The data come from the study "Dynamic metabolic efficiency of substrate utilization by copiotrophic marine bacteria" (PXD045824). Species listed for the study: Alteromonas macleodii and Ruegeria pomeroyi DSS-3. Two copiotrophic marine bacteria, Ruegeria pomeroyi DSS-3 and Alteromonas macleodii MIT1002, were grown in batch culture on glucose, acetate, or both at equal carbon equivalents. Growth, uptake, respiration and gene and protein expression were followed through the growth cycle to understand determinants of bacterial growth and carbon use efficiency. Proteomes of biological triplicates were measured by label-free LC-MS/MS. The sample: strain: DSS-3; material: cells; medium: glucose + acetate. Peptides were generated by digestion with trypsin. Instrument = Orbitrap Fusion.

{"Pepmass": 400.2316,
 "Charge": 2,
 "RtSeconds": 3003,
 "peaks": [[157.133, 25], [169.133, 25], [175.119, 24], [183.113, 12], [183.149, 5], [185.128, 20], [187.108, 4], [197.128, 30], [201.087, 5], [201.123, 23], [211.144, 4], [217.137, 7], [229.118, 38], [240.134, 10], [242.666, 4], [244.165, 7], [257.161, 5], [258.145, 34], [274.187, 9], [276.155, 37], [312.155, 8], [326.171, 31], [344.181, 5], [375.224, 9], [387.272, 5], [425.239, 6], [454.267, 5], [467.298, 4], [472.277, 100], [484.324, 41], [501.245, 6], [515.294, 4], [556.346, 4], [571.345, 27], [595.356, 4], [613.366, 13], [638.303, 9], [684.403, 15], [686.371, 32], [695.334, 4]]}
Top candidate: IDVPVEK
Conf.: secure, 99%
Elemental formula: C36H62N8O12 | Intensity explained: 61% | Backbone bonds with an ion: 5 of 6 | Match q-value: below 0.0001 | Source protein: Kinase, pfkB family (SPO3582, Q5LMI1) | Precursor neutral mass: 798.449 Da
Peak annotations: y2+ +EK = 276.155 | y3+ +V = 375.224 | y4+ +P = 472.277 | y5+ +V = 571.345 | y6+ +D = 686.371 | b2+ +ID = 229.118 | b4+ +VP = 425.239 | y2-H2O+ = 258.145 | y4-H2O+ = 454.267 | a2+ = 201.123 | int VP-CO = 169.133 | int VP = 197.128 | int DVP = 312.155 | int PVE = 326.171